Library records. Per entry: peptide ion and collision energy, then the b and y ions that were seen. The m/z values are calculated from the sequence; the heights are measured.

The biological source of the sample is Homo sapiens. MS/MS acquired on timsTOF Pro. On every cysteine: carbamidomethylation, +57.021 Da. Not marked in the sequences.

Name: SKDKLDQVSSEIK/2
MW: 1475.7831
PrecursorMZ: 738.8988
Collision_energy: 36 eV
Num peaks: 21
216.134 369 b2
260.197 958 y2
331.161 540 b3
389.239 688 y3
459.256 778 b4
476.271 115 y4
563.304 958 y5
572.340 999 b5
662.372 442 y6
687.367 663 b6
790.430 475 y7
815.426 516 b7
905.457 745 y8
914.494 401 b8
1001.526 434 b9
1018.542 401 y9
1088.558 254 b10
1146.636 295 y10
1217.601 172 b11
1261.663 369 y11
1330.685 369 b12

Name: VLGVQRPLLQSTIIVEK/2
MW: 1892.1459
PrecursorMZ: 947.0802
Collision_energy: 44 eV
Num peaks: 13
276.155 999 y2
375.224 942 y3
488.308 528 y4
601.392 811 y5
653.409 716 b6
702.440 207 y6
789.472 735 y7
863.546 377 b8
976.630 471 b9
1191.721 226 b11
1240.751 452 y11
1405.853 716 b13
1518.937 207 b14

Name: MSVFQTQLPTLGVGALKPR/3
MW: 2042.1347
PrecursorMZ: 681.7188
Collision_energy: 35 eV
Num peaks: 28
272.172 638 y2
318.148 200 b3
321.208 329 y6++
370.742 999 y7++
400.267 316 y3
455.795 271 y9++
465.217 168 b4
506.319 277 y10++
513.351 580 y4
554.846 806 y11++
584.388 251 y5
593.275 71 b5
611.388 432 y12++
641.409 690 y6
675.417 245 y13++
725.941 335 y14++
740.478 232 y7
789.970 251 y15++
797.499 825 y8
822.381 393 b7
863.504 258 y16++
910.583 425 y9
935.466 239 b8
956.554 232 y18++
1011.631 64 y10
1108.684 638 y11
1133.566 71 b10
1221.768 135 y12

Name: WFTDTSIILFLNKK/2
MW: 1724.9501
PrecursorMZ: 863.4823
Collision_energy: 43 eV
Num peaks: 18
334.155 761 b2
389.251 531 y3
435.203 420 b3
502.335 999 y4
550.230 325 b4
649.403 951 y5
651.277 523 b5
738.309 79 b6
762.487 428 y6
851.393 182 b7
875.571 595 y7
964.477 563 b8
988.655 238 y8
1075.687 198 y9
1077.562 333 b9
1176.735 238 y10
1291.762 349 y11
1392.810 166 y12

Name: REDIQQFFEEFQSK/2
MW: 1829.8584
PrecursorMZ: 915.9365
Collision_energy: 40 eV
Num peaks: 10
401.178 714 b3
509.272 428 y4
514.262 178 b4
638.314 642 y5
642.321 767 b5
770.379 642 b6
914.425 874 y7
917.448 999 b7
1064.516 660 b8
1322.601 357 b10

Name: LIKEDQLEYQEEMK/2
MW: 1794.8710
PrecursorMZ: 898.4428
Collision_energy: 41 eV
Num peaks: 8
278.153 500 y2
484.313 679 b4
536.238 440 y4
599.340 999 b5
827.360 500 y6
956.403 799 y7
1069.487 939 y8
1569.710 440 y12

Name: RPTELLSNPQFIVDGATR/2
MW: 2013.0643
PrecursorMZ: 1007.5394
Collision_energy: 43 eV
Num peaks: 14
254.161 41 b2
404.225 86 y4
484.251 28 b4
519.252 5 y5
618.321 14 y6
710.420 13 b6
731.405 19 y7
797.452 12 b7
878.473 29 y8
911.495 42 b8
1006.532 22 y9
1008.547 999 b9
1103.584 29 y10
1610.854 6 b14

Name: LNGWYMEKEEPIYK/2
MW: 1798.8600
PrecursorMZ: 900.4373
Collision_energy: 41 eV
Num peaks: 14
285.156 842 b3
310.176 674 y2
423.260 156 y3
471.235 445 b4
520.313 746 y4
634.298 470 b5
649.356 999 y5
778.398 361 y6
894.381 132 b7
906.493 554 y7
1035.536 265 y8
1151.519 421 b9
1166.576 265 y9
1280.562 470 b10